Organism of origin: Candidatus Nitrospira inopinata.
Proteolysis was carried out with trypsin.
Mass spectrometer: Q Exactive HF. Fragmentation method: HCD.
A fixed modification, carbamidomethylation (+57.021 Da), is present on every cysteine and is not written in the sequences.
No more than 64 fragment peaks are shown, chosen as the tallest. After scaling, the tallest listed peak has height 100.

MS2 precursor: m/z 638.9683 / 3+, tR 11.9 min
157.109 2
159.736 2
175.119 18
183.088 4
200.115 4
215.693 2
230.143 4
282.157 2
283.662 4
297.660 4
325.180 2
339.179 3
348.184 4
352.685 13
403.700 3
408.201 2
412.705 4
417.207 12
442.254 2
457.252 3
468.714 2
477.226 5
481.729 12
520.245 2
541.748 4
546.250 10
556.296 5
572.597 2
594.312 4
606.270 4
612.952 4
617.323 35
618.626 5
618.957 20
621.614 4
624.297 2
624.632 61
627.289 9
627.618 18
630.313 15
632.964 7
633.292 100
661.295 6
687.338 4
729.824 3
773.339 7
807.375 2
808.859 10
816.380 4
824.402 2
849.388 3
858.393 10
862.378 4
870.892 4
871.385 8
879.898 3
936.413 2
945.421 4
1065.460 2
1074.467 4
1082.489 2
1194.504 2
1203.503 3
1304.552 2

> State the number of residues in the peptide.
15 residues in total.

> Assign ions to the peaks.
175.119 is y1 | 230.143 is y3++ | 352.685 is y5++ | 417.207 is y6++ | 481.729 is y7++ | 546.250 is y8++ | 661.295 is y10++ | 729.824 is y11++ | 773.339 is y12++ | 808.859 is y13++ | 858.393 is y14++ | 572.597 is y14+++ | 200.115 is b1 | 457.252 is b4 | 594.312 is b5 | 297.660 is b5++ | 348.184 is b6++ | 824.402 is b7 | 412.705 is b7++ | 477.226 is b8++ | 1082.489 is b9 | 541.748 is b9++ | 606.270 is b10++ | 870.892 is b14++ | 157.109 is y1-H2O | 442.254 is y3-NH3 | 556.296 is y4-NH3 | 687.338 is y5-NH3 | 816.380 is y6-NH3 | 408.201 is y6-H2O++ | 945.421 is y7-NH3 | 1074.467 is y8-NH3 | 1203.503 is y9-NH3 | 1304.552 is y10-NH3 | 849.388 is y14-H2O++ | 282.157 is b2-NH3 | 339.179 is b6-H2O++ | 807.375 is b7-NH3 | 403.700 is b7-H2O++ | 936.413 is b8-NH3 | 468.714 is b8-NH3++ | 1065.460 is b9-NH3 | 1194.504 is b10-NH3 | 862.378 is b14-NH3++ | 632.964 is p-H2O+++ | 633.292 is p-NH3+++

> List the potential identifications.
1. [Carbamyl]-RVASHTEEEEMNQRR (0.85)